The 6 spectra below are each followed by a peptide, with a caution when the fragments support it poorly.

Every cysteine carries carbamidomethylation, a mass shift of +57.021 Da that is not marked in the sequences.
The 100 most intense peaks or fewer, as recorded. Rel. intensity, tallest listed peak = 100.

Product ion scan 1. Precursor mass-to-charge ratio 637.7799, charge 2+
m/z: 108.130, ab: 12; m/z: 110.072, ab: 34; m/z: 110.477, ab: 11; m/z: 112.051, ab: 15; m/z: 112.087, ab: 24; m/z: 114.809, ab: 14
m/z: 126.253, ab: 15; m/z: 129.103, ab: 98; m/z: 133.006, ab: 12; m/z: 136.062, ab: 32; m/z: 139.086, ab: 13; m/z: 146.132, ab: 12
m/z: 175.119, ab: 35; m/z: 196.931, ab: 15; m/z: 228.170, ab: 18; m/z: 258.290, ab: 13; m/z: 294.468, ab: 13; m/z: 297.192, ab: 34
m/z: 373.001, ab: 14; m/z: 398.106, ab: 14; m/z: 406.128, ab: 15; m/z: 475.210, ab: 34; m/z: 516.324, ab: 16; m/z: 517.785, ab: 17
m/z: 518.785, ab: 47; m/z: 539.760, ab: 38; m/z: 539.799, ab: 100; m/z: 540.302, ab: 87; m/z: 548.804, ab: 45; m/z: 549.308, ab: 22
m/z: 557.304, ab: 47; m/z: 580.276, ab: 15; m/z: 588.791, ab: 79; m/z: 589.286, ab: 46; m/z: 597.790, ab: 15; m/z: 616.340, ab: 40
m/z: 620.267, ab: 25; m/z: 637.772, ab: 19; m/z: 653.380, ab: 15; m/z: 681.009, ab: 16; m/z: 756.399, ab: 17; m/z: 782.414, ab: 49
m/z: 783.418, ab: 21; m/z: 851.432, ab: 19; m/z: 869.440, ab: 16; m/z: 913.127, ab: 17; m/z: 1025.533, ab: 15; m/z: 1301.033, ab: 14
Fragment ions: none made
Proposed peptides: unidentified
Neutral mass: 1273.545 Da

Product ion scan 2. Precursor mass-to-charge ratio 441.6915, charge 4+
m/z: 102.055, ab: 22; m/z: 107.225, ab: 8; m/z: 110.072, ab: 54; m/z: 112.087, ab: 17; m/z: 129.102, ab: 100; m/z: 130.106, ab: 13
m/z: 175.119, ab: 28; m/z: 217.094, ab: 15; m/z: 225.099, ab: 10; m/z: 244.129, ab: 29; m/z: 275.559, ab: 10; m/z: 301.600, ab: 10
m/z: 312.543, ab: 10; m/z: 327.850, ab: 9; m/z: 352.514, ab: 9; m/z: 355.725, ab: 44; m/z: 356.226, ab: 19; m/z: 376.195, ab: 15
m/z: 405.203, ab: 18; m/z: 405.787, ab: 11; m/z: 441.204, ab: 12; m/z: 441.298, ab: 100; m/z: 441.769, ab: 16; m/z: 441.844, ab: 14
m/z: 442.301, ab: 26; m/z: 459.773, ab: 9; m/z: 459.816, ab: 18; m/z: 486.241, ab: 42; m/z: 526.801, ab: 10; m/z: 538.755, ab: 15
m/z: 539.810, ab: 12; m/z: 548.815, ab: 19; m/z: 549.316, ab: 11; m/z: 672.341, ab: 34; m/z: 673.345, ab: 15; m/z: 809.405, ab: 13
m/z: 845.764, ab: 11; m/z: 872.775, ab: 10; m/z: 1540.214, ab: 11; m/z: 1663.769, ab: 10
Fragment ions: none made
Proposed peptides: none found
Neutral mass: 1762.737 Da

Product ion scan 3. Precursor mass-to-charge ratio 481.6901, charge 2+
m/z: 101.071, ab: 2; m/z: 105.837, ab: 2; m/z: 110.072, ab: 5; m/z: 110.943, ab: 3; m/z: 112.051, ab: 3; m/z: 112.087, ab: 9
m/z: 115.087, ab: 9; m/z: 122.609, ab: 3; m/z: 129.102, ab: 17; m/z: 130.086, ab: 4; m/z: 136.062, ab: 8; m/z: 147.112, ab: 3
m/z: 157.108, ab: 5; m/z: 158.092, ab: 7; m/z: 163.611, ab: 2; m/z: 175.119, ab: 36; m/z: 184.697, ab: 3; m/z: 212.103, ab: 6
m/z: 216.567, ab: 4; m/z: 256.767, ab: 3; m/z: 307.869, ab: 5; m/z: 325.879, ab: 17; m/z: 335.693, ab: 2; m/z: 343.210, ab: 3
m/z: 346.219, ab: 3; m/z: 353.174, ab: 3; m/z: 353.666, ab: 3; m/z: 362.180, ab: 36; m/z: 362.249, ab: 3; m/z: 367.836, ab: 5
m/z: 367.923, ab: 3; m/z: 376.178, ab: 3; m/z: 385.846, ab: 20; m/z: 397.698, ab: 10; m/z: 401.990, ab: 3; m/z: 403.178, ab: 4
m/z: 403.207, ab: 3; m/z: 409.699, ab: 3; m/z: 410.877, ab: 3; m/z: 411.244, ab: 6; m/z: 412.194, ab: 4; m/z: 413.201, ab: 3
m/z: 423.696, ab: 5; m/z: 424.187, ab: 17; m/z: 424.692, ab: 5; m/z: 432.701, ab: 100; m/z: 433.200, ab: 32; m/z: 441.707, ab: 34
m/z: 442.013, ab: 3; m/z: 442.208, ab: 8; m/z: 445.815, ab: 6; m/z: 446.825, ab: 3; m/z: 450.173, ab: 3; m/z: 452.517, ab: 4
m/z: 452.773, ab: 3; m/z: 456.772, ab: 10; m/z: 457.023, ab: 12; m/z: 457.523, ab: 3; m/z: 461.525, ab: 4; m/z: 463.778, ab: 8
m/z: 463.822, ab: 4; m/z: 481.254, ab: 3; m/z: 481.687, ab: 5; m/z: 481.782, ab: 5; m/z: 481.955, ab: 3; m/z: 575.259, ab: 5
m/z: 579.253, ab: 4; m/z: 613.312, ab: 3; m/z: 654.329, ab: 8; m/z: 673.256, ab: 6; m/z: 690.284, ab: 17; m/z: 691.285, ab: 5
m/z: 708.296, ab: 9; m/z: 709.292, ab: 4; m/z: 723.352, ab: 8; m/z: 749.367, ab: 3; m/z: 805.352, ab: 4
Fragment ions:
175.119	y1 +R
673.256	b5
157.108	y1-18
158.092	y1-17
579.253	y5-98
708.296	y6-98
412.194	b4-98
575.259	b5-98
690.284	b6-98
432.701	prec-98^2
481.687	prec^2
112.087	Imm-R-17
433.200	prec-98^2 13C
691.285	b6-98 13C
709.292	y6-98 13C
Proposed peptides: {"REGS(ph)YDR": 0.99}
Modifications: phosphorylation on S4; Theoretical neutral mass: 961.3655 Da; Protein: Nuclear receptor coactivator 5 (NCOA5, Q9HCD5); Location: 123-129; Species: Homo sapiens; Neutral mass: 961.366 Da

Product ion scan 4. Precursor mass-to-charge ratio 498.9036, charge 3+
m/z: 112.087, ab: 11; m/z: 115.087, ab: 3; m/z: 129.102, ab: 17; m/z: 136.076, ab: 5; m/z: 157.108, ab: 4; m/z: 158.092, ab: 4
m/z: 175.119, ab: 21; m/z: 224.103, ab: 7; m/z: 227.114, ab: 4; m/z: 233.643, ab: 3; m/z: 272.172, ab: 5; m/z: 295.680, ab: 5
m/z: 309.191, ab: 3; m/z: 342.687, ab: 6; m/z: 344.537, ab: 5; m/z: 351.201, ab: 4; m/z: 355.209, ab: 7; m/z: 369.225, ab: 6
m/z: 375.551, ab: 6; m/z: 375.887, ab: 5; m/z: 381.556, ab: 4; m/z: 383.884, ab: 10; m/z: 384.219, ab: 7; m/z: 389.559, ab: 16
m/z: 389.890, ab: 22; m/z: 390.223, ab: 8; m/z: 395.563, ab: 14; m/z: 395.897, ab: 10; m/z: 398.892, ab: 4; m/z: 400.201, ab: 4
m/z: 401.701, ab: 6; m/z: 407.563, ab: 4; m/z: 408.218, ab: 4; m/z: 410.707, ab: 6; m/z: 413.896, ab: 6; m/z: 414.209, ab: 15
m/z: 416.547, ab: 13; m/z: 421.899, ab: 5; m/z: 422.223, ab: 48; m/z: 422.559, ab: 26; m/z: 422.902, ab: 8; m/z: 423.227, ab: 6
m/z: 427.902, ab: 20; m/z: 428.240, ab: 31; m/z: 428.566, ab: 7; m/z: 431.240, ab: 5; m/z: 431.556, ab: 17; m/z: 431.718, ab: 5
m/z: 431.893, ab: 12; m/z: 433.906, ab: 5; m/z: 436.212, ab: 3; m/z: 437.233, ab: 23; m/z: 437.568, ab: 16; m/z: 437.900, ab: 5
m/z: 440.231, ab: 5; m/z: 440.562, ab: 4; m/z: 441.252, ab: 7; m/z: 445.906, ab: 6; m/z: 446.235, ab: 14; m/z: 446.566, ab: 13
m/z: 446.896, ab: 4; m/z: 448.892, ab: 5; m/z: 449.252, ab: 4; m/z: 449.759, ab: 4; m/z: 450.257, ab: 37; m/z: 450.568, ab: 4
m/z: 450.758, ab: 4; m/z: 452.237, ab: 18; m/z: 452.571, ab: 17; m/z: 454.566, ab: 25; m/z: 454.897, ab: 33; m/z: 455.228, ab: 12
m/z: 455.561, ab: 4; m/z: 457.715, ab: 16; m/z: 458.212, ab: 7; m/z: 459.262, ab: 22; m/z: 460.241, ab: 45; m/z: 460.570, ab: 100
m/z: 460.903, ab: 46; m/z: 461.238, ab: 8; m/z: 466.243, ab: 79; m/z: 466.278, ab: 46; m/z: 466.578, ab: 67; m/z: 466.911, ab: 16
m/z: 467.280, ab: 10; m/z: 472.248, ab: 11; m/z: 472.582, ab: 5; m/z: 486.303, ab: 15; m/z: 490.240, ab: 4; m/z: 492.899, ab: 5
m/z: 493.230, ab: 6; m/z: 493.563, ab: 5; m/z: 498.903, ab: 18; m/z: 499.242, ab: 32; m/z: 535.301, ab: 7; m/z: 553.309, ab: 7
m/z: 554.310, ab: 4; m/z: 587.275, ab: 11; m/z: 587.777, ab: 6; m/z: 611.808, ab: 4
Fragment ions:
175.119	y1 +R
272.172	y2 +P
369.225	y3 +P
466.278	y4 +P
233.643	y4^2
422.223	y9^3
431.718	b6^2
157.108	y1-18
158.092	y1-17
449.252	y4-17
535.301	y5-98
611.808	b10-98^2
466.243	prec-98^3
492.899	prec-18^3
493.230	prec-17^3
498.903	prec^3
112.087	Imm-R-17
136.076	Imm-Y
422.559	y9^3 13C
466.578	prec-98^3 13C
466.911	prec-98^3 13C2
467.280	y4 13C
493.563	prec-17^3 13C
499.242	prec^3 13C
Proposed peptides: {"DDYRRRS(ph)PPPR": 0.80, "DDY(ph)RRRSPPPR": 0.15}
Protein: Serine/arginine-rich splicing factor 3 (SRSF3, P84103); Location: 102-112; Species: Homo sapiens; Neutral mass: 1493.689 Da

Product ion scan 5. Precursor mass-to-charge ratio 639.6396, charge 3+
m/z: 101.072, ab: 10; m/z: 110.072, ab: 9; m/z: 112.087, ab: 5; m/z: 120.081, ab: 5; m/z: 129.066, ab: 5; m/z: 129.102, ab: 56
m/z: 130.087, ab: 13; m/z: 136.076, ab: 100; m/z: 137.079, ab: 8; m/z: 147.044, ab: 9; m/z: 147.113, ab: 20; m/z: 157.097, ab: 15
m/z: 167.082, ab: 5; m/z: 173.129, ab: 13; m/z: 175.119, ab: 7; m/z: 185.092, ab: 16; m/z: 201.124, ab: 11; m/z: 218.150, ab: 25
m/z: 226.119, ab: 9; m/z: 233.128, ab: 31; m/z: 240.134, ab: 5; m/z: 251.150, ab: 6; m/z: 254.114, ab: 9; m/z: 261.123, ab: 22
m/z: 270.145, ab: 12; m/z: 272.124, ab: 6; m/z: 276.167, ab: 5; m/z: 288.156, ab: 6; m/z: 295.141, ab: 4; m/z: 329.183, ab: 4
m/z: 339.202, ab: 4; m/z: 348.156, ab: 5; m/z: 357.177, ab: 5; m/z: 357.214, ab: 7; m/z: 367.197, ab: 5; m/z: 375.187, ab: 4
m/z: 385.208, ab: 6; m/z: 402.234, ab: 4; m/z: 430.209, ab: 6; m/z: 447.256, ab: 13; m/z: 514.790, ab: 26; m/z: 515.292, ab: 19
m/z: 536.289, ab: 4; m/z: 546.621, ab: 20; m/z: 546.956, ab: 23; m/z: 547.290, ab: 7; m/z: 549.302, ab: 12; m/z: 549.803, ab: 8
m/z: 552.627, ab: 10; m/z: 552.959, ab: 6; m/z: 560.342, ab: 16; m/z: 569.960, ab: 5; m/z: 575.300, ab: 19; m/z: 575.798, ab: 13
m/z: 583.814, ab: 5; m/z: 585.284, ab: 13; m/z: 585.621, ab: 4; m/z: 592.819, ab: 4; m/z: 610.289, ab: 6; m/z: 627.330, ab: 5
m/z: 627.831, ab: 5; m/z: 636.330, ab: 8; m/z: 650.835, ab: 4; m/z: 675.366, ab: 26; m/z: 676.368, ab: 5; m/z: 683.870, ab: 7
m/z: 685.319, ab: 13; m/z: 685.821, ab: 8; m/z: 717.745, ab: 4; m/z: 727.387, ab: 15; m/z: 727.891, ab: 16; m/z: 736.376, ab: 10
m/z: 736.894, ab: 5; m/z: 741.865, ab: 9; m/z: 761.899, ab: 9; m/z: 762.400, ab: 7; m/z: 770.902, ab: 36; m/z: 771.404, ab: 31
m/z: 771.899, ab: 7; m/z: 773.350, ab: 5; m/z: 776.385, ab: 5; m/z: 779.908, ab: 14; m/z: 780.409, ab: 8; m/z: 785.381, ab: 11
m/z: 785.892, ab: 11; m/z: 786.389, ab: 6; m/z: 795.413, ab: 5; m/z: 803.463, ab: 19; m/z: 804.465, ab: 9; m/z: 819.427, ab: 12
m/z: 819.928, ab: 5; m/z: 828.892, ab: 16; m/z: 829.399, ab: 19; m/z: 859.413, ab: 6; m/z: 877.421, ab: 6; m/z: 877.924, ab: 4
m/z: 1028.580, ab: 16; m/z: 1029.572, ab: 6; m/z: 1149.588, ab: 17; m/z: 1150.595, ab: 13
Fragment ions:
147.113	y1 +K
218.150	y2 +A
447.256	y4 +TQ
560.342	y5 +L
675.366	y6 +D
803.463	y7 +K
402.234	y7^2
1028.580	y9 +PQ
514.790	y9^2
685.319	y12^2 +SSS(ph)
741.865	y13^2 +I
785.381	y14^2 +S
828.892	y15^2 +S
877.421	y16^2 +P
585.284	y16^3
261.123	b2 +YP
348.156	b3 +S
129.102	y1-18
130.087	y1-17
201.124	y2-17
329.183	y3-17
549.302	y10-98^2
592.819	y11-98^2
636.330	y12-98^2
779.908	y15-98^2
233.128	a2
157.097	int. PS-28
167.082	int. PS-18
185.092	int. PS
226.119	int. PQ
254.114	int. PSS-18
270.145	int. SSI-18
272.124	int. PSS
288.156	int. SSI
357.214	int. KDL
375.187	int. SSIS
385.208	int. PSSI
101.072	Imm-Q
136.076	Imm-Y
137.079	Imm-Y 13C
515.292	y9^2 13C
549.803	y10-98^2 13C
585.621	y16^3 13C
676.368	y6 13C
685.821	y12^2 13C
780.409	y15-98^2 13C
785.892	y14^2 13C
786.389	y14^2 13C2
804.465	y7 13C
829.399	y15^2 13C
877.924	y16^2 13C
1029.572	y9 13C
Proposed peptides: {"YPSSISSS(ph)PQKDLTQAK": 0.95}
Modifications: phosphorylation on S8; Theoretical neutral mass: 1915.8928 Da; Protein: Ubiquitin-associated protein 2-like (UBAP2L, Q14157); Location: 602-618; Species: Homo sapiens; Neutral mass: 1915.897 Da

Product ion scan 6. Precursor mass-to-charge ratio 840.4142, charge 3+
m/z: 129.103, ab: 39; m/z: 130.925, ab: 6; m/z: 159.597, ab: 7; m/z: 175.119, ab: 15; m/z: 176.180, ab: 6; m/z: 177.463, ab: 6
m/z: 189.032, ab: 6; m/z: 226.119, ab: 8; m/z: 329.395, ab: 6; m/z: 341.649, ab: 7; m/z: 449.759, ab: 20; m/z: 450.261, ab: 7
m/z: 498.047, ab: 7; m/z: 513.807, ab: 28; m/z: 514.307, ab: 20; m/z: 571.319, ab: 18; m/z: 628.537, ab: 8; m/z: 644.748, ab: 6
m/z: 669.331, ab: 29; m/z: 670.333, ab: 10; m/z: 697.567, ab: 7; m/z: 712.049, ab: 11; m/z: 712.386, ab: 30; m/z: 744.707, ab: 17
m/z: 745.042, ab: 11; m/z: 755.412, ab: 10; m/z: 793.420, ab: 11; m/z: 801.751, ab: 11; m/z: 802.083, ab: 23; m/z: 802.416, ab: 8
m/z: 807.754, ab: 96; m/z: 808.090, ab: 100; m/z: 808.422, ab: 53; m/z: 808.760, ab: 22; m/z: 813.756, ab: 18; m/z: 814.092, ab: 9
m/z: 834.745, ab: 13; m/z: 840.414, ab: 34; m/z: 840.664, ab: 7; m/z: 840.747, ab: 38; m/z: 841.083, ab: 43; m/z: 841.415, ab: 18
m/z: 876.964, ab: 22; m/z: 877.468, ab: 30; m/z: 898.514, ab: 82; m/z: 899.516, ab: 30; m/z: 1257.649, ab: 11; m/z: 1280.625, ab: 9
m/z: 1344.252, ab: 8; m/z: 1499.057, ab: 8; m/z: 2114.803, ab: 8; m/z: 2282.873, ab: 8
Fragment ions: none made
Proposed peptides: no peptide assigned
Neutral mass: 2518.221 Da

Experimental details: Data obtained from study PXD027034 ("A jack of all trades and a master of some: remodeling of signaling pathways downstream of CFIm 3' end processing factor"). Taxon: Homo sapiens. The instrument was Q Exactive HF.